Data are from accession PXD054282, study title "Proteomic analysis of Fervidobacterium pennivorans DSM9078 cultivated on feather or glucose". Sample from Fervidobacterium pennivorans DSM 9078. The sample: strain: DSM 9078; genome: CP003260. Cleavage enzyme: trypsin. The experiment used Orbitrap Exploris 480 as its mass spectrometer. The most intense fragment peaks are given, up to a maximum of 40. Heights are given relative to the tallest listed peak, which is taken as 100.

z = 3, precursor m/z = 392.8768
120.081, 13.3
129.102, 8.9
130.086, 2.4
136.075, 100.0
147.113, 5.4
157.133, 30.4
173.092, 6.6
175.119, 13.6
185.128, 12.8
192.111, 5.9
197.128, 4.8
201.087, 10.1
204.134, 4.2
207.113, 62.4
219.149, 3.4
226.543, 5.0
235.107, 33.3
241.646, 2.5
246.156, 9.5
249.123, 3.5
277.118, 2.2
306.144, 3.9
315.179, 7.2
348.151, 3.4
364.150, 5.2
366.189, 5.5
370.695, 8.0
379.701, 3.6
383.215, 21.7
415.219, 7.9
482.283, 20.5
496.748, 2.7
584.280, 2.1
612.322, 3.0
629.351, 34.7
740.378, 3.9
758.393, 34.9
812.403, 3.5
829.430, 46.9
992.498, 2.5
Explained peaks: 175.12 is y(1) +R, 246.16 is y(2) +A, 383.22 is y(3) +H, 192.11 is y(3)++, 482.28 is y(4) +V, 241.65 is y(4)++, 629.35 is y(5) +F, 315.18 is y(5)++, 758.39 is y(6) +E, 379.70 is y(6)++, 829.43 is y(7) +A, 415.22 is y(7)++, 992.50 is y(8) +Y, 496.75 is y(8)++, 185.13 is b(2) +IA, 366.19 is y(3)-NH3, 612.32 is y(5)-NH3, 740.38 is y(6)-H2O, 370.70 is y(6)-H2O++, 812.40 is y(7)-NH3, 157.13 is a(2), 173.09 is int(AE-CO), 201.09 is int(AE), 207.11 is int(AY-CO), 235.11 is int(AY), 249.12 is int(EF-CO), 277.12 is int(EF), 306.14 is int(AYA), 364.15 is int(YAE), 120.08 is imm F, 136.08 is imm Y
Proposed sequence: IAYAEFVHAR, secure
Intensity explained: 93% | Backbone bonds with an ion: 8 of 9 | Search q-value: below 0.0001 | From protein: Rubrerythrin (Ferpe_0520, H9UAW5) | Location: 45-54 | Taxon: Fervidobacterium pennivorans | Specificity: one end was not made by the enzyme